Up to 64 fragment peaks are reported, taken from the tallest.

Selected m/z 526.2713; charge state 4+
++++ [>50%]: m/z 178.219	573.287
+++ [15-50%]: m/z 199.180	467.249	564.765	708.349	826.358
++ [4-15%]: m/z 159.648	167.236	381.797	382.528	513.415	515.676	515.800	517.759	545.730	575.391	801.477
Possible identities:
- AAEAK[GG]ATTVPDFQETRPR, possible
Observed mass: 2101.056 Da
Assignments: 382.528 [y9+++], 467.249 [y7++], 564.765 [y9-NH3++], 573.287 [y9++]

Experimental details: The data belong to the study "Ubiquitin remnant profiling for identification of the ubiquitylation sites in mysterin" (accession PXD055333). Taxonomy: Homo sapiens. The digesting enzyme was trypsin. Mass spectrometer Orbitrap Fusion Lumos, fragmentation HCD.